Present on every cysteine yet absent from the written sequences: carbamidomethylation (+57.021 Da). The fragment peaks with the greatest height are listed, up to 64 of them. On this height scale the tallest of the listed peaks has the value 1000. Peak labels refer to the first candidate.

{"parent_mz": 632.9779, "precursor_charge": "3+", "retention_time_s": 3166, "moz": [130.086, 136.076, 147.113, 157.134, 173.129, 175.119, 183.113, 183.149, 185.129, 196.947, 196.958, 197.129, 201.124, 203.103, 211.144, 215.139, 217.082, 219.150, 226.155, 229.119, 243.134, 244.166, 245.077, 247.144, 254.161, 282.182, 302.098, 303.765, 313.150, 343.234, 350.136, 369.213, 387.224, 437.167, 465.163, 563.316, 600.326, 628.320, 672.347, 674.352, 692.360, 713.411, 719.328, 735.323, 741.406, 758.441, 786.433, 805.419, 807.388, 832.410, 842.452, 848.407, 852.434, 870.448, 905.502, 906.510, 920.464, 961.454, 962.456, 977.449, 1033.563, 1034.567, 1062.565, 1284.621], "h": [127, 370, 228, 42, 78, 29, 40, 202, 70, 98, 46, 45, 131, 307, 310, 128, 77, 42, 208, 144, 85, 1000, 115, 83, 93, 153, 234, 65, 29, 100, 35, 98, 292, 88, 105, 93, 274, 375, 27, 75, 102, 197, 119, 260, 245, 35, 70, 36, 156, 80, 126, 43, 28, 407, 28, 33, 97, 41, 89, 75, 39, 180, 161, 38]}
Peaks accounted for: y(1)-NH3 130.086; immonium Y 136.076; y(1) 147.113; y(2)-H2O 226.155; y(2) 244.166; internal DEG 302.098; y(3) 343.234; internal EGY 350.136; internal DEGY 465.163; y(5) 563.316; y(6)-H2O 674.352; y(6) 692.360; b(6) 735.323; y(7) 807.388; b(7) 848.407; y(8) 920.464; b(8) 977.449
Leading candidate: RP[+15.9949]CFSALELDEGYVPK - 50%

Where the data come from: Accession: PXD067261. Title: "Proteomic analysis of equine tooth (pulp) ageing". Sampled organism(s): Equus caballus. Experimental condition: material: dental pulp of cheek tooth; extract: guanidine hydrochloride extract. The peptides result from digestion with trypsin. Mass spectrometer used: Q Exactive HF.